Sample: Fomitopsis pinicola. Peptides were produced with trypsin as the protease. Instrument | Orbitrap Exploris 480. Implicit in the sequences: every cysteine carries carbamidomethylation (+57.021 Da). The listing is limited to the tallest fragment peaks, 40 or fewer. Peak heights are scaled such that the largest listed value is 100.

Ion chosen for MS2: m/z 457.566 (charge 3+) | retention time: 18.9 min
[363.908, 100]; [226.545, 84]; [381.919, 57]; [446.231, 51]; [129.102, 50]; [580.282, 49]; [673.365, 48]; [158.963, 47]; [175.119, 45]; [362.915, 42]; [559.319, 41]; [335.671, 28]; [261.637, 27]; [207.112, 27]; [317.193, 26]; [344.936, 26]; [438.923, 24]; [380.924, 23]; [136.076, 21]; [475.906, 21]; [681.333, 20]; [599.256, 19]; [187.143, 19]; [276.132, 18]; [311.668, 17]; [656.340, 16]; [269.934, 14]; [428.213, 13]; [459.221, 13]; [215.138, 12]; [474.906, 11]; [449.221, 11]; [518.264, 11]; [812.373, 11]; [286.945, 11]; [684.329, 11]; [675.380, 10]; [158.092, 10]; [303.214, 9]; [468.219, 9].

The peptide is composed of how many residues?
12 residues in total.

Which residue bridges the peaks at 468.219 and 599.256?
The separation is 131.037, consistent with methionine (M) at residue mass 131.040.

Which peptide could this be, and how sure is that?
- HKSDMVNLEAAR, firm, 99%

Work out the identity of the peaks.
158.09 y1-NH3, 175.12 y1, 317.19 y3, 428.21 int NLEA, 446.23 y4, 468.22 b4, 559.32 y5, 599.26 b5, 656.34 y6-NH3, 673.37 y6, 812.37 b7

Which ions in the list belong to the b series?
b4, b5 and b7.